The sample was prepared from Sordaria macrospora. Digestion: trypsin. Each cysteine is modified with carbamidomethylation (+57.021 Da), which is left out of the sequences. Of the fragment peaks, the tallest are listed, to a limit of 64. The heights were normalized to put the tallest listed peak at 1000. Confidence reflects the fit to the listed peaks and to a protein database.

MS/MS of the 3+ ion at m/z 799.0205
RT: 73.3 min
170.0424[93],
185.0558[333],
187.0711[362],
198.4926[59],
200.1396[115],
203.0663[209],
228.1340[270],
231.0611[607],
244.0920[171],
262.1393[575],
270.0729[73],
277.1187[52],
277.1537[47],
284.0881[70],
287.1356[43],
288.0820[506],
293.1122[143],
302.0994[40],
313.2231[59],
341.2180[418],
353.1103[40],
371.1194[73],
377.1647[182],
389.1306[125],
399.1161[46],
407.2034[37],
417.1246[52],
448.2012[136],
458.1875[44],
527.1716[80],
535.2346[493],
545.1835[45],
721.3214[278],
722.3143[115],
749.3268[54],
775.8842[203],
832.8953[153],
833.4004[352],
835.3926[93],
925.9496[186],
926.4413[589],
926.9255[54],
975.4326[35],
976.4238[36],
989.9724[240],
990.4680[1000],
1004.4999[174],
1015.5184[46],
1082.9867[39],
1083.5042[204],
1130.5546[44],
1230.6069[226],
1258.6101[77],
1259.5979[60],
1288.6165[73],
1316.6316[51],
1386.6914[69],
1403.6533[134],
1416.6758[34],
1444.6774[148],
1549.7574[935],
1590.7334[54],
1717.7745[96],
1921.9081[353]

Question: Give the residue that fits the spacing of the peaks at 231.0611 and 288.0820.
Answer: The gap amounts to 57.0209; the matching residue is glycine (G) at residue mass 57.0215.

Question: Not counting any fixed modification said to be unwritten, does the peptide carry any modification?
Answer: No, nothing to report.

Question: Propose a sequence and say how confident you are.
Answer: DDGEGAWDYRPEGILWSADDK
Match confidence: 99%

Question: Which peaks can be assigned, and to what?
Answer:
| m/z | ion |
|---|---|
| 187.0711 | internal GE |
| 203.0663 | a2 |
| 231.0611 | b2 |
| 244.0920 | internal GEG |
| 262.1393 | y2 |
| 270.0729 | b3-H2O |
| 284.0881 | internal DGE-H2O |
| 288.0820 | b3 |
| 302.0994 | internal DGE |
| 377.1647 | y3 |
| 389.1306 | a4 |
| 399.1161 | b4-H2O |
| 417.1246 | b4 |
| 448.2012 | y4 |
| 527.1716 | b6-H2O |
| 535.2346 | y5 |
| 545.1835 | b6 |
| 721.3214 | y6 |
| 832.8953 | y14^2 |
| 925.9496 | y15^2 |
| 989.9724 | y17^2 |
| 1004.4999 | y9 |
| 1082.9867 | y19^2 |
| 1230.6069 | y11 |
| 1386.6914 | y12 |
| 1549.7574 | y13 |
| 1921.9081 | y16 |

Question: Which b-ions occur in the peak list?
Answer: b2, b3, b4 and b6.

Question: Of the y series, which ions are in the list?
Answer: y2, y3, y4, y5, y6, y9, y11, y12, y13, y14, y15, y16, y17 and y19.

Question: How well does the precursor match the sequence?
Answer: Expected m/z 799.0206; deviation -0.2 ppm.

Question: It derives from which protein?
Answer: Dipeptidyl-peptidase V (SMACR_04565, A0A8S9A5Q7), residues 357 to 377.